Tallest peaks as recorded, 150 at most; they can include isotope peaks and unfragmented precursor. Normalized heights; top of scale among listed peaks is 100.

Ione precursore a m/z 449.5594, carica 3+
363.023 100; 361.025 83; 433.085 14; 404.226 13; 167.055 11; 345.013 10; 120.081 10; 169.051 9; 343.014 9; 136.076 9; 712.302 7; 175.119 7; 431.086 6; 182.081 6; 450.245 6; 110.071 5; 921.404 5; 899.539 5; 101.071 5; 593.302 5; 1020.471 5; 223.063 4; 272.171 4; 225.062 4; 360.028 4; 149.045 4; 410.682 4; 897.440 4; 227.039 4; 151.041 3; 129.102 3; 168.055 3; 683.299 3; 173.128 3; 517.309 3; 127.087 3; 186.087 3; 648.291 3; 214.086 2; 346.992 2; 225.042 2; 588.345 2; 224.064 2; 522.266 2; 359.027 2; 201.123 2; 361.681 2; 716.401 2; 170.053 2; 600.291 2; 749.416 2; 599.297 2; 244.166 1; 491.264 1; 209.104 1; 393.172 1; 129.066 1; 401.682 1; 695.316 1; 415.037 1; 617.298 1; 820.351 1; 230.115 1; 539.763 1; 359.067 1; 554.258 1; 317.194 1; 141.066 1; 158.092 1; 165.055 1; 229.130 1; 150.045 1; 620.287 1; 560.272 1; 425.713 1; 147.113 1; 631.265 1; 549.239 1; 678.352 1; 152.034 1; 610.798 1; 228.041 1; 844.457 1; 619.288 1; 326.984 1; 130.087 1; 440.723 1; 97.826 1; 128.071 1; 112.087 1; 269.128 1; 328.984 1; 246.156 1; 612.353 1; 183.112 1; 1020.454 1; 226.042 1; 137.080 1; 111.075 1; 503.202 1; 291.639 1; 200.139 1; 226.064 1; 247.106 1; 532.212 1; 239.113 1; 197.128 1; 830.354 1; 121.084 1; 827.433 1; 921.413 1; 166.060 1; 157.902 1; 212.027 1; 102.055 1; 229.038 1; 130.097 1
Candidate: FM(ox)AHQQAISAAR - high, 90%
PTMs: oxidation on M2 | Elemental formula: C57H91N19O17S | Calculated mass: 1345.6561 Da | Explained intensity: 12% | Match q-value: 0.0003 | From protein: Ribosomal protein uS12 methylthiotransferase RimO (rimO, Q9I541) | Location: 363-374 | Species: Pseudomonas aeruginosa | Neutral mass: 1345.656 Da | Residues the ladder does not order: M2-A3
Peak labels:
| m/z | ion |
|---|---|
| 101.071 | imm(Q) |
| 110.071 | imm(H) |
| 111.075 | imm(H) iso1 |
| 112.087 | imm(R-NH3) |
| 120.081 | imm(F) |
| 121.084 | imm(F) iso1 |
| 158.092 | y1-NH3+ |
| 175.119 | y1+ |
| 229.130 | y2-NH3+ |
| 246.156 | y2+ |
| 317.194 | y3+ |
| 404.226 | y4+ |
| 491.264 | y9++ |
| 503.202 | b4+ |
| 517.309 | y5+ |
| 588.345 | y6+ |
| 600.291 | y11++ |
| 631.265 | b5+ |
| 716.401 | y7+ |
| 827.433 | y8-NH3+ |
| 830.354 | b7+ |
| 844.457 | y8+ |

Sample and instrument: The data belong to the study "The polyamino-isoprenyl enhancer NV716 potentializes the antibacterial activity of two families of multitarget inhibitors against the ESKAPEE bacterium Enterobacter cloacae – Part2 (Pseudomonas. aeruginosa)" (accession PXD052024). The sample comes from Pseudomonas aeruginosa BWHPSA046. Recorded for this sample: strain: PAO1; material: total cell lysate; extract: streptavidin enrichment of desthiobiotin-clicked proteins. The digestion used trypsin. The spectra were recorded on Q Exactive Plus. Note that fragments of known charge are reported as if singly charged.